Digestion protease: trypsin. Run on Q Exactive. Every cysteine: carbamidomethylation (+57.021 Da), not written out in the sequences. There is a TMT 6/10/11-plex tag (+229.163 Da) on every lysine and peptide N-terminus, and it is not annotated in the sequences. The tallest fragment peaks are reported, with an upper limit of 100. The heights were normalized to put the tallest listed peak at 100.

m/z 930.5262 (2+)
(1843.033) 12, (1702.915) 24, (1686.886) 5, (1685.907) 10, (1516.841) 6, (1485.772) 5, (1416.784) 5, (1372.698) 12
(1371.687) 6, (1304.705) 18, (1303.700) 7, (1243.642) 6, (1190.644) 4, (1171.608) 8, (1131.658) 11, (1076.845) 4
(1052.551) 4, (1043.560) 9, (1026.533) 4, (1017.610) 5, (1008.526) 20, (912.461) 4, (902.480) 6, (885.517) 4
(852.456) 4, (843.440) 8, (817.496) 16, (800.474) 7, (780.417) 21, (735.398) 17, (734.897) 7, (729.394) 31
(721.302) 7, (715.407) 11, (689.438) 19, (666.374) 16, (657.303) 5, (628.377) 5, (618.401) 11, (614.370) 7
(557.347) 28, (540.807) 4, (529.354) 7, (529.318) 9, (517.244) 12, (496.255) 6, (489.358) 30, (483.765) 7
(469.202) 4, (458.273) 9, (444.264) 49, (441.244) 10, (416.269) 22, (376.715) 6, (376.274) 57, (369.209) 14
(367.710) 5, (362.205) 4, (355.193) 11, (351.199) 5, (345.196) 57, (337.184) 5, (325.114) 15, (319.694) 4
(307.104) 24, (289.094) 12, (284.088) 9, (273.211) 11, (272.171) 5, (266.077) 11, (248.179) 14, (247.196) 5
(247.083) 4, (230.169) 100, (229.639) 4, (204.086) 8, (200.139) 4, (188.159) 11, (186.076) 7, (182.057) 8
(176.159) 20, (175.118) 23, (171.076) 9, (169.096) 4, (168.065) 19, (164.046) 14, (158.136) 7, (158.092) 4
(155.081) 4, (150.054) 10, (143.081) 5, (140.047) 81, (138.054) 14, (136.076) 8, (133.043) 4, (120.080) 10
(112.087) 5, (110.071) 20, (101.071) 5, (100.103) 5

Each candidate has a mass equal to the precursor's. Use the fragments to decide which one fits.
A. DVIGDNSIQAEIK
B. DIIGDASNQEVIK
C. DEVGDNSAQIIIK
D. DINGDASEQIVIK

Choice A, DVIGDNSIQAEIK.

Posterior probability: 0.99
Labelled peaks:
230.17 whole tag
376.27 y1
345.20 b1
444.26 b2
729.39 b5
489.36 y2
557.35 b3
416.27 a2
689.44 y4
817.50 y5
1131.66 y8
618.40 y3
1043.56 b8
843.44 b6
1171.61 b9
529.35 a3
1303.70 y10
800.47 y5-NH3
614.37 b4
1371.69 b11
1416.78 y11
101.07 Imm-Q
1017.61 y7
912.46 b7-H2O
1026.53 b8-NH3